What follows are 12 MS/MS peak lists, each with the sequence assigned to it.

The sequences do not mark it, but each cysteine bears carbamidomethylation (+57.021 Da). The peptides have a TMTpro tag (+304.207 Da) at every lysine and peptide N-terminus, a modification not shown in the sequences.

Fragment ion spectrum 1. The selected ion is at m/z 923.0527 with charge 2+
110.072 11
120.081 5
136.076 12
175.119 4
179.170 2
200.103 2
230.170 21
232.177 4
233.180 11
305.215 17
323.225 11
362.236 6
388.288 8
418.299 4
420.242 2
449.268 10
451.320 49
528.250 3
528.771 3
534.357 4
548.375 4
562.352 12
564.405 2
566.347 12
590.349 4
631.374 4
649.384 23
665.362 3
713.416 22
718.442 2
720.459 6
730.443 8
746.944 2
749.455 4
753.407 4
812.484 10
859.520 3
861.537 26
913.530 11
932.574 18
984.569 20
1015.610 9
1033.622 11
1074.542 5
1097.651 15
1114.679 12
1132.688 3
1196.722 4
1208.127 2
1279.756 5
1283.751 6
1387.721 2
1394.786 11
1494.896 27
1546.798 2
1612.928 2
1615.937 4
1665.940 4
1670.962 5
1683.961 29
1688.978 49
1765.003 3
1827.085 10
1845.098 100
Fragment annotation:
- y1, 451.320
- y2, 566.347
- y3, 713.416
- y4, 812.484
- y5, 913.530
- y6, 984.569
- y7, 1097.651
- y8, 1196.722
- y9, 1283.751
- b1, 362.236
- b2, 449.268
- b3, 562.352
- b4, 649.384
- b6, 861.537
- b7, 932.574
- b8, 1033.622
- b9, 1132.688
- b10, 1279.756
- b11, 1394.786
- y8-17^2, 590.349
- b4-18, 631.374
- b5-18, 730.443
- b8-18, 1015.610
- b9-18, 1114.679
- a3, 534.357
- p, 1845.098
- immonium F, 120.081
- tag ion, 305.215
Proposed sequence: GSLSVIATVFDK
Probability: 0.99
Competing matches: none found
Modified residues: only the fixed ones
Bonds covered: 11 of 11
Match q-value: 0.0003
Protein's organism: Python bivittatus

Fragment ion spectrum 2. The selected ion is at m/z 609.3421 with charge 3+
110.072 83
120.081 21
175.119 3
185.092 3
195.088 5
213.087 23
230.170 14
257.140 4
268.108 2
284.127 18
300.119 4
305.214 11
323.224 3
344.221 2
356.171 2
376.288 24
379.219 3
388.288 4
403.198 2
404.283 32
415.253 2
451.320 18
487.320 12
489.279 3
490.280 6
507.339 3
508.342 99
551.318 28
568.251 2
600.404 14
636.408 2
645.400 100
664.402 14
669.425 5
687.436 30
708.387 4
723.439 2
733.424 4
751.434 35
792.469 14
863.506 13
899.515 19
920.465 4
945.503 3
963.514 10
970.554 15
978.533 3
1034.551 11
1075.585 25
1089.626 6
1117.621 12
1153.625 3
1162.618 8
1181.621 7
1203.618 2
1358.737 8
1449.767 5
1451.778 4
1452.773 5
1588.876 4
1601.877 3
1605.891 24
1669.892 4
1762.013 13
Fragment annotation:
- y1, 451.320
- y2, 508.342
- y3, 645.400
- y4, 792.469
- y5, 863.506
- y6, 978.533
- y7, 1075.585
- y8, 1162.618
- b1, 404.283
- b2, 551.318
- b3, 664.402
- b4, 751.434
- b6, 963.514
- b7, 1034.551
- b8, 1181.621
- y10-64, 1358.737
- b2-64, 487.320
- b3-64, 600.404
- b4-64, 687.436
- b4-18, 733.424
- b6-64, 899.515
- b6-18, 945.503
- b7-64, 970.554
- b8-64, 1117.621
- a1, 376.288
- a3, 636.408
- a4, 723.439
- a8, 1153.625
- int SP, 185.092
- int HG, 195.088
- int PD, 213.087
- int PDA, 284.127
- int SPD, 300.119
- int AFH, 356.171
- int PDAFH, 568.251
- immonium H, 110.072
- immonium F, 120.081
- tag ion, 305.214
Proposed sequence: VM(ox)LSPDAFHGK
Probability: 0.99
Competing matches: none found
Modified residues: oxidation on M2
Bonds covered: 10 of 10
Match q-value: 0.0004
Protein's organism: Python bivittatus

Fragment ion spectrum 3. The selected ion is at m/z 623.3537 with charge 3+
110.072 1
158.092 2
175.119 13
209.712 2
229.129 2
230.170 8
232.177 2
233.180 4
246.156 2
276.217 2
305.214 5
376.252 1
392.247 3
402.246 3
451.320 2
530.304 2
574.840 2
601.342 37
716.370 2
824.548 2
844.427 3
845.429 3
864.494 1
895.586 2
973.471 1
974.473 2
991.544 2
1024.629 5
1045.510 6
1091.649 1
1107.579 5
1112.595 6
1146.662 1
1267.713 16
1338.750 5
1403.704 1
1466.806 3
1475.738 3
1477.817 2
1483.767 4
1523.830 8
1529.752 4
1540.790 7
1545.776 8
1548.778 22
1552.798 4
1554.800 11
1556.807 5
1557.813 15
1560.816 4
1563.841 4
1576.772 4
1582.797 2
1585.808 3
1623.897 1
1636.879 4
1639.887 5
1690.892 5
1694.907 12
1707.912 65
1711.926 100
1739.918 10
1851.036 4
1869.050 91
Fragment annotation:
- y1, 175.119
- y2, 246.156
- y4, 402.246
- y5, 530.304
- y6, 601.342
- y7, 716.370
- y8, 844.427
- y9, 973.471
- b1, 392.247
- b2, 824.548
- b3, 895.586
- b4, 1024.629
- b6, 1267.713
- b7, 1338.750
- b8, 1466.806
- b9, 1523.830
- y1-17, 158.092
- y2-17, 229.129
- tag ion, 305.214
- y8 isotope, 845.429
Proposed sequence: SKAEQDAQGVAR
Probability: 0.99
Competing matches: none found
Modified residues: only the fixed ones
Bonds covered: 11 of 11
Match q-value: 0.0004
Protein's organism: Python bivittatus

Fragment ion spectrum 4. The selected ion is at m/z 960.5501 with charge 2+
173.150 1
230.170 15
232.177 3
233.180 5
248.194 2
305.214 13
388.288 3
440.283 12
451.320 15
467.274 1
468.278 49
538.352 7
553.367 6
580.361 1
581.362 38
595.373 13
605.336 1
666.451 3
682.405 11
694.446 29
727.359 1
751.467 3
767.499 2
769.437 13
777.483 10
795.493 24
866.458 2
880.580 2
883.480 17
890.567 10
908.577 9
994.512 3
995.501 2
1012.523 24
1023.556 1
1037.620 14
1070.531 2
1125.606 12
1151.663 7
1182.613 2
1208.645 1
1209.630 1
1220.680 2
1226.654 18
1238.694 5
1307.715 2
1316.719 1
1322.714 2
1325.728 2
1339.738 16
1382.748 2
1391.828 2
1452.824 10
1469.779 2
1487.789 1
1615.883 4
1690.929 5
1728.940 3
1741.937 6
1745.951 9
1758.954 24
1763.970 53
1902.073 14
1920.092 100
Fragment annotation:
- y1, 451.320
- y2, 538.352
- y3, 595.373
- y4, 682.405
- y5, 769.437
- y6, 883.480
- y7, 1012.523
- y8, 1125.606
- y9, 1226.654
- y10, 1339.738
- y11, 1452.824
- b1, 468.278
- b2, 581.362
- b3, 694.446
- b4, 795.493
- b5, 908.577
- b6, 1037.620
- b7, 1151.663
- b8, 1238.694
- b9, 1325.728
- b10, 1382.748
- b11, 1469.779
- y6-17, 866.458
- y7-18, 994.512
- y7-17, 995.501
- y9-18, 1208.645
- y9-17, 1209.630
- y10-17, 1322.714
- b4-18, 777.483
- b5-18, 890.567
- b8-18, 1220.680
- b9-18, 1307.715
- a1, 440.283
- a2, 553.367
- a3, 666.451
- a4, 767.499
- a5, 880.580
- p, 1920.092
- tag ion, 305.214
Proposed sequence: YILTIENSSGSK
Probability: 0.99
Competing matches: none found
Modified residues: only the fixed ones
Bonds covered: 11 of 11
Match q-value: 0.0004
Protein's organism: Python bivittatus

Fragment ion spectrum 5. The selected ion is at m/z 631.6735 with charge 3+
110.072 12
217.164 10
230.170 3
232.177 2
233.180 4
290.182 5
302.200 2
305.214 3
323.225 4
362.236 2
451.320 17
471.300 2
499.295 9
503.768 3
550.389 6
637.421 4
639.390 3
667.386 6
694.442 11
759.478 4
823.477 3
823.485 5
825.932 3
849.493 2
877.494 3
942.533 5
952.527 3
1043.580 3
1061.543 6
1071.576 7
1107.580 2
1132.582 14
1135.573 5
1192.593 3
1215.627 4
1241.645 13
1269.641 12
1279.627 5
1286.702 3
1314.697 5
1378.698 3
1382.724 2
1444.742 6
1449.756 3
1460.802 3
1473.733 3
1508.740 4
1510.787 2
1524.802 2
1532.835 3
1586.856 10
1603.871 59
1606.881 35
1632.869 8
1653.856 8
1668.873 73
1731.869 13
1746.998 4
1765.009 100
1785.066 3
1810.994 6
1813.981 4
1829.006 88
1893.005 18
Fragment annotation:
- y1, 451.320
- y2, 550.389
- y3, 637.421
- y4, 694.442
- y5, 823.485
- y6, 952.527
- b5-64, 877.494
- b7-64, 1135.573
- b8-64, 1192.593
- b9-64, 1279.627
- b10-64, 1378.698
- a3, 667.386
- p, 1893.005
- tag ion, 305.214
Proposed sequence: RM(ox)SM(ox)VEEGSVK
Probability: 0.90
Competing matches: none found
Modified residues: oxidation on M2 and oxidation on M4
Bonds covered: 6 of 10
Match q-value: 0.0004
Protein's organism: Python bivittatus

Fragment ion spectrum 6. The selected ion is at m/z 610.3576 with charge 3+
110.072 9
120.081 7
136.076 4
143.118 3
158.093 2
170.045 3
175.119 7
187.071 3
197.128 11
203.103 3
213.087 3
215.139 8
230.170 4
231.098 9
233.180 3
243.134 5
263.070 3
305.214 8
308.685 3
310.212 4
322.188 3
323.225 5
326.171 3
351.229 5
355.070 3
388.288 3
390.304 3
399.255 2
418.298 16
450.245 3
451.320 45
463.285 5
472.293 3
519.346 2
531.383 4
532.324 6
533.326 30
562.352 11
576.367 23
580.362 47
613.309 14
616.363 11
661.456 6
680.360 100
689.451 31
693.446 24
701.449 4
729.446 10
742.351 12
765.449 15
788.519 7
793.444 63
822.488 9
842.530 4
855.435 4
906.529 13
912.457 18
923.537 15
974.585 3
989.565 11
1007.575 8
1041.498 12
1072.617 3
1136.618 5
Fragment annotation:
- y1, 451.320
- y2, 580.362
- y3, 693.446
- y4, 822.488
- y5, 923.537
- b1, 418.298
- b2, 533.326
- b3, 680.360
- b4, 793.444
- b5, 906.529
- b6, 1007.575
- b7, 1136.618
- y2-18, 562.352
- b3-64, 616.363
- b4-64, 729.446
- b5-64, 842.530
- b6-18, 989.565
- b7-64, 1072.617
- a1, 390.304
- a4, 765.449
- int LT-18, 197.128
- int TE-28, 203.103
- int TE-18, 213.087
- int LT, 215.139
- int TE, 231.098
- int EL, 243.134
- int DM(ox), 263.070
- tag ion, 305.214
Proposed sequence: LDM(ox)ILTELEK
Probability: 0.99
Competing matches: none found
Modified residues: oxidation on M3
Bonds covered: 9 of 9
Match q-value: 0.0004
Protein's organism: Python bivittatus

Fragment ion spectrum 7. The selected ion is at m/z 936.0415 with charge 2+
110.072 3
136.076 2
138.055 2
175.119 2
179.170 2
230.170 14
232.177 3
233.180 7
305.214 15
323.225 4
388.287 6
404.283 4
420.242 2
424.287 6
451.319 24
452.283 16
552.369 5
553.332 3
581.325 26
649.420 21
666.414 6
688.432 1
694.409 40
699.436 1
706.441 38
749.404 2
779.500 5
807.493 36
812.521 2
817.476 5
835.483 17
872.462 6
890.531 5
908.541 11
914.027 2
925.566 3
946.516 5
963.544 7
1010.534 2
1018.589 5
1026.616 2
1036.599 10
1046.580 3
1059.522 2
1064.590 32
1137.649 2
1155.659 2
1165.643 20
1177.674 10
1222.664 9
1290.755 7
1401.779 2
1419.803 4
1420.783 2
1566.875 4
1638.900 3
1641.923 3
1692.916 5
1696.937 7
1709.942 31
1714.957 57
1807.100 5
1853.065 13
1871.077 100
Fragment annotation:
- y1, 451.319
- y2, 552.369
- y3, 649.420
- y4, 706.441
- y5, 835.483
- y6, 963.544
- y7, 1064.590
- y8, 1177.674
- y9, 1290.755
- y10, 1419.803
- b1, 452.283
- b2, 581.325
- b3, 694.409
- b4, 807.493
- b5, 908.541
- b6, 1036.599
- b7, 1165.643
- b8, 1222.664
- y4-18, 688.432
- y5-18, 817.476
- y6-17, 946.516
- y7-18, 1046.580
- y10-18, 1401.779
- b5-18, 890.531
- b6-18, 1018.589
- a1, 424.287
- a2, 553.332
- a3, 666.414
- a4, 779.500
- a7, 1137.649
- p, 1871.077
- tag ion, 305.214
Proposed sequence: FELITQEGPTK
Probability: 0.99
Competing matches: none found
Modified residues: only the fixed ones
Bonds covered: 10 of 10
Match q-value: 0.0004
Protein's organism: Python bivittatus

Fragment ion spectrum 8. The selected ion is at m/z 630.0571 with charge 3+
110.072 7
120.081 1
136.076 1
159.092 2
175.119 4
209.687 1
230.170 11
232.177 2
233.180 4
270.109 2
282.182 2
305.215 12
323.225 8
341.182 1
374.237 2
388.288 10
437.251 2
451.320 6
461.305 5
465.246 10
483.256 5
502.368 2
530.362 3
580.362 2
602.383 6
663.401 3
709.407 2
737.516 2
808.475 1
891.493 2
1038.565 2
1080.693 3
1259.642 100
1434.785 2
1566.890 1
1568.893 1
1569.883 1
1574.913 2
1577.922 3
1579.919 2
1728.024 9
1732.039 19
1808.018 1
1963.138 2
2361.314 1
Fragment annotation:
- y1, 451.320
- y2, 580.362
- y3, 709.407
- y4, 808.475
- y6, 1038.565
- b1, 737.516
- b4, 1080.693
- tag ion, 305.215
Proposed sequence: KITEVEEK
Probability: 0.90
Competing matches: none found
Modified residues: only the fixed ones
Bonds covered: 6 of 7
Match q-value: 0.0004
Protein's organism: Python bivittatus

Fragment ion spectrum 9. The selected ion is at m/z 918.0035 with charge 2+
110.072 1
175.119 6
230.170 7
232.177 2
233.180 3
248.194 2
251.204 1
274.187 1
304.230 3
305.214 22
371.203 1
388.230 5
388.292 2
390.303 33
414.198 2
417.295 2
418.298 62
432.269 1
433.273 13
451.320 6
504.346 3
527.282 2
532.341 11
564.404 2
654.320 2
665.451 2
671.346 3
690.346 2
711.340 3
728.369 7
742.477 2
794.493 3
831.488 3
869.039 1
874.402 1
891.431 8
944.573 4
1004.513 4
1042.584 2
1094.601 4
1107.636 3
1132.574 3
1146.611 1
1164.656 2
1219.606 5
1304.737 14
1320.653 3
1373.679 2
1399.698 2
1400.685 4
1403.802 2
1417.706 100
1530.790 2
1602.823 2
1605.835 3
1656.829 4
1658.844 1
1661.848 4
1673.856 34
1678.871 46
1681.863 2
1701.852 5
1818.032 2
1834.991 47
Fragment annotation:
- y1, 175.119
- y2, 274.187
- y3, 388.230
- y6, 671.346
- y7, 728.369
- y8, 891.431
- y9, 1004.513
- y10, 1132.574
- y11, 1219.606
- y12, 1320.653
- y13, 1417.706
- b1, 418.298
- b5, 831.488
- b6, 944.573
- b7, 1107.636
- b8, 1164.656
- y3-17, 371.203
- y6-17, 654.320
- y7-17, 711.340
- y8-17, 874.402
- y13-18, 1399.698
- y13-17, 1400.685
- a1, 390.303
- p, 1834.991
- int PTSQ, 414.198
- int PTSQI, 527.282
- int PTSQIY, 690.346
- tag ion, 305.214
Proposed sequence: IPTSQIYGPGENVR
Probability: 0.99
Competing matches: none found
Modified residues: only the fixed ones
Bonds covered: 11 of 13
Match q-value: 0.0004
Protein's organism: Python bivittatus

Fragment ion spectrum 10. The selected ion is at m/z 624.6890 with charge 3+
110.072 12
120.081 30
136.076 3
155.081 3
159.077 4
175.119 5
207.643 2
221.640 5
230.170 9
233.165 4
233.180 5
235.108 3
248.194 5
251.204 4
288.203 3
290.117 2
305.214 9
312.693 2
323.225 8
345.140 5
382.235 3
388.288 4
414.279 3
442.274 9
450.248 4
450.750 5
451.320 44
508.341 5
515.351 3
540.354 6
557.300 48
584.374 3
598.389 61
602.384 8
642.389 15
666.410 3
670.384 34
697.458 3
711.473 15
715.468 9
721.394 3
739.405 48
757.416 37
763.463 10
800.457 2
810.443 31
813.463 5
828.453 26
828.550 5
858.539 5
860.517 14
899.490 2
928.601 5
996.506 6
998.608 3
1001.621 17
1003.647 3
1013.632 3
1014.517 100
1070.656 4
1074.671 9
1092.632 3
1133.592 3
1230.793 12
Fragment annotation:
- y1, 451.320
- y2, 598.389
- y3, 711.473
- y4, 858.539
- b1, 442.274
- b1^2, 221.640
- b2, 557.300
- b3, 670.384
- b4, 757.416
- b5, 828.453
- b6, 899.490
- b6^2, 450.248
- b7, 1014.517
- b4-18, 739.405
- b5-18, 810.443
- b7-18, 996.506
- a1, 414.279
- a3, 642.389
- a5, 800.457
- int SA, 159.077
- int SAAD, 345.140
- immonium H, 110.072
- immonium F, 120.081
- tag ion, 305.214
- b6^2 isotope, 450.750
Proposed sequence: HDLSAADFLFK
Probability: 0.99
Competing matches: none found
Modified residues: only the fixed ones
Bonds covered: 10 of 10
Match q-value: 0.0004
Protein's organism: Python bivittatus

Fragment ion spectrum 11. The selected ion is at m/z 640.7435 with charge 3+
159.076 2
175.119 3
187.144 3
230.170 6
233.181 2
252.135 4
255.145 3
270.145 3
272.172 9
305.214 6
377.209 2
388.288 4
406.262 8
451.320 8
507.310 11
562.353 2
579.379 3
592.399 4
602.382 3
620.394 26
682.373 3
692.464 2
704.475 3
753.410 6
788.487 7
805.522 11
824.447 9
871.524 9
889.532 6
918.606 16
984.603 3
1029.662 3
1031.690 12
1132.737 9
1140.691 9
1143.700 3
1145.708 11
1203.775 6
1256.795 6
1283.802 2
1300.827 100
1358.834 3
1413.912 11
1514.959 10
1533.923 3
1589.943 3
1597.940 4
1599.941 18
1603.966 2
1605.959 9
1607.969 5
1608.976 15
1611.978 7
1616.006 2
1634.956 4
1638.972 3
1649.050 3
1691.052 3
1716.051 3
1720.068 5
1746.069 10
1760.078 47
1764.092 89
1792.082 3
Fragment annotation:
- y1, 175.119
- y2, 272.172
- y3, 704.475
- y4, 805.522
- y5, 918.606
- y6, 1031.690
- y7, 1132.737
- y8, 1203.775
- y9, 1300.827
- y10, 1413.912
- y11, 1514.959
- b1, 406.262
- b2, 507.310
- b3, 620.394
- b5, 788.487
- b6, 889.532
- b10, 1649.050
- y2-17, 255.145
- y9-17, 1283.802
- b6-18, 871.524
- b7-18, 984.603
- a3, 592.399
- int PAT-18, 252.135
- int PAT, 270.145
- tag ion, 305.214
Proposed sequence: TTLPATILTKPR
Probability: 0.99
Competing matches: none found
Modified residues: only the fixed ones
Bonds covered: 11 of 11
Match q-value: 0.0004
Protein's organism: Python bivittatus

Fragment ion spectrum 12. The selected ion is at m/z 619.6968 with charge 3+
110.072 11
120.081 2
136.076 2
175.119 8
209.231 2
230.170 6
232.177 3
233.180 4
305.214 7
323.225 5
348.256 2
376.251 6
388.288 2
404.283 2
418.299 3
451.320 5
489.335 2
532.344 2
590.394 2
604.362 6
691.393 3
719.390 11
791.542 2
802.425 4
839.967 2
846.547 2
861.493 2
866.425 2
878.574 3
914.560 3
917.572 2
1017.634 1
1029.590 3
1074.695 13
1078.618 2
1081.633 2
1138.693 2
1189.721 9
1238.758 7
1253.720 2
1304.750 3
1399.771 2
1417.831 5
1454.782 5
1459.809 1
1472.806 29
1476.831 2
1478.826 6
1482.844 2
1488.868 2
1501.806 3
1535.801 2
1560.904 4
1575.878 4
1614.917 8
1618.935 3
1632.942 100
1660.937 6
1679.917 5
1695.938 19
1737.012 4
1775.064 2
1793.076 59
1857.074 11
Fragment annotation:
- y1, 175.119
- y4, 791.542
- y5, 878.574
- y7, 1138.693
- y8, 1253.720
- b1, 376.251
- b2, 489.335
- b3, 604.362
- b4, 719.390
- b5, 866.425
- y2-17, 590.394
- y7-64, 1074.695
- y8-64, 1189.721
- y9-64, 1304.750
- y10-64, 1417.831
- b5-64, 802.425
- a1, 348.256
- a4, 691.393
- p, 1857.074
- tag ion, 305.214
Proposed sequence: ALDDM(ox)ISALKR
Probability: 0.90
Competing matches: none found
Modified residues: oxidation on M5
Bonds covered: 8 of 10
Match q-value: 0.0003
Protein's organism: Python bivittatus

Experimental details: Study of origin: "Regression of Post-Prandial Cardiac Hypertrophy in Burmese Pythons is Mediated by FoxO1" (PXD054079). Material from Python bivittatus was analysed. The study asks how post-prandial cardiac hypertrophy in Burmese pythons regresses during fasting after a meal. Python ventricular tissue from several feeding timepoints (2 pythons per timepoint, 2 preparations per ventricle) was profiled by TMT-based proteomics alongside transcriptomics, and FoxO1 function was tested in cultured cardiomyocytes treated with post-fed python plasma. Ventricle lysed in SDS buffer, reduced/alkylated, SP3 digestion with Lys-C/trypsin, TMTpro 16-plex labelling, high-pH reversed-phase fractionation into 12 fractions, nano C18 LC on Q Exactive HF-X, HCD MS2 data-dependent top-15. Proteins were cut into peptides with trypsin. The data come from Q Exactive HF-X. Multiply charged fragments may be listed at their singly charged m/z, since the data were charge-deconvoluted.